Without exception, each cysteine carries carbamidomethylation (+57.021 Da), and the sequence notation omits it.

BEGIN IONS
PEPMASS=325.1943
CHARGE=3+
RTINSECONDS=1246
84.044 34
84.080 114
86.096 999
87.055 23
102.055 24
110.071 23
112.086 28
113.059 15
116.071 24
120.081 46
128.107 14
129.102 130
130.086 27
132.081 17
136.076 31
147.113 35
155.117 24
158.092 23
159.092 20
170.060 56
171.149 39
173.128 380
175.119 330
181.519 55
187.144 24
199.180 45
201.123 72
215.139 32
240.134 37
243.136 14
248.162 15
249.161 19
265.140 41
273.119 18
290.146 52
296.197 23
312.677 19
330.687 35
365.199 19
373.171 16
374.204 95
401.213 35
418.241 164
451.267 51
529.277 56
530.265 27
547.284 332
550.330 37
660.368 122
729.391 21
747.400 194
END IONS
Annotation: 175.119: y1 +R, 290.146: y2 +D, 418.241: y3 +K, 547.284: y4 +E, 660.368: y5 +L, 330.687: y5++, 747.400: y6 +S, 374.204: y6++, 158.092: y1-NH3, 273.119: y2-NH3, 401.213: y3-NH3, 529.277: y4-H2O, 265.140: y4-H2O++, 729.391: y6-H2O, 365.199: y6-H2O++, 296.197: b3-H2O, 199.180: a2, 173.128: internal LS-CO, 201.123: internal LS, 215.139: internal LE-CO, 243.136: internal LE, 373.171: internal EKD, 84.044: Imm-E-H2O, 84.080: Imm-K-NH3, 86.096: Imm-L/I, 102.055: Imm-E, 112.086: Imm-R-NH3
Matches:
1. ILSLEKDR - firm, 99%
Modifications: none
Calculated monoisotopic mass: 972.5604 Da
Mass error: +0.7 ppm
Explained intensity: 80%
Organism: Toxoplasma gondii
Order taken from the database: none

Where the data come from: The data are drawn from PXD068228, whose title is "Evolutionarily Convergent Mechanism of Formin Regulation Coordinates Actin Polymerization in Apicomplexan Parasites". The sample was obtained from Toxoplasma gondii ME49. Sample details: strain: ME49; extract: in-gel tryptic digest. Protease: trypsin. What were the spectra measured on? Orbitrap Eclipse.